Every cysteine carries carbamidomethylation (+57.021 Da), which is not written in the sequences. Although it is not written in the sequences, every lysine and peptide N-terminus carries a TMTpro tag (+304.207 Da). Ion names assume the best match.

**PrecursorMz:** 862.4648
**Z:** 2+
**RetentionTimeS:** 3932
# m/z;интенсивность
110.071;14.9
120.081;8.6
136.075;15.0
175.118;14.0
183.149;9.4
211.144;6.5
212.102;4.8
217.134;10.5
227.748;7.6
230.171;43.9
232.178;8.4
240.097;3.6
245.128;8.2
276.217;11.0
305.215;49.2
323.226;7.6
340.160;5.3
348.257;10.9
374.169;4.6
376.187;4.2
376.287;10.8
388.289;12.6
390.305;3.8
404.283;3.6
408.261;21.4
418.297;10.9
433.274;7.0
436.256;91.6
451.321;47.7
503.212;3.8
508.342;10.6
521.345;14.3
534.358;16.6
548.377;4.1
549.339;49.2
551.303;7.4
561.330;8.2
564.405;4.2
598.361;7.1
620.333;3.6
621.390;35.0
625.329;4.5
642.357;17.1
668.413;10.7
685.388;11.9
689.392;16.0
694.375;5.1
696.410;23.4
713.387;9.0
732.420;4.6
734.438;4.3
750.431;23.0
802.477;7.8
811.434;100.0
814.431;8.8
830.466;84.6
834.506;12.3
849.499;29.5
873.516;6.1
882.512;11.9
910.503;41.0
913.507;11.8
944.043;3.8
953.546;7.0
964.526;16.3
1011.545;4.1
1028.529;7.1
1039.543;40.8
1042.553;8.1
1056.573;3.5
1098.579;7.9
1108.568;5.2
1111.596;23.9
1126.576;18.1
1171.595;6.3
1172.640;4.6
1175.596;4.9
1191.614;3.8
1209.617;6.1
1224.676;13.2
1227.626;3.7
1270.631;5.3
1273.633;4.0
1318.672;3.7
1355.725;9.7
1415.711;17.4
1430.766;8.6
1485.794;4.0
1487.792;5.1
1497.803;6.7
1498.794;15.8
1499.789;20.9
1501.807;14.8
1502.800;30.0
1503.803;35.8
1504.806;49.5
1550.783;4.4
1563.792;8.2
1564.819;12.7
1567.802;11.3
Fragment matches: 811.434: b4, 436.256: b1, 830.466: precursor-CH4SO^2, 305.215: intact tag, 549.339: b2, 451.321: y1, 910.503: b5, 1039.543: b6, 621.390: y3-CH4SO, 849.499: y5-CH4SO, 1111.596: y7-CH4SO, 696.410: b3, 750.431: y4-CH4SO, 408.261: a1, 1126.576: b7, 534.358: y2-CH4SO, 964.526: y6-CH4SO, 521.345: a2, 1224.676: y8-CH4SO, 882.512: a5, 685.388: y3, 913.507: y5, 668.413: a3, 814.431: y4, 120.081: immonium F, 1098.579: a7, 1028.529: y6, 598.361: y2, 1209.617: b8-CH4SO, 1108.568: b7-H2O, 1175.596: y7, 376.187: int IFD, 1011.545: a6
Peptide: MIFDVESM(ox)K
Est. probability: 0.99
Formula: C64[13C]14H128N12[15N]4O22S2
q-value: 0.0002
Organism: Homo sapiens
Precursor neutral mass: 1722.915 Da
Order taken from the database: none
Probably mixed in: QQQLAGNGAPFEESLAPLQER [z=3] - 175.118: y1, 561.330: b2, 642.357: y5, 689.392: b3, 802.477: b4, 873.516: b5, 1042.553: y9, 1171.595: y10, 1172.640: b9, 1318.672: y11, 1415.711: y12

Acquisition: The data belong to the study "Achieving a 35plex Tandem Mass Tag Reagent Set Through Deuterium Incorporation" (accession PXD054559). The sample was sourced from Homo sapiens. Sample details: material: cells. For digestion, trypsin was used. Fragmentation: HCD.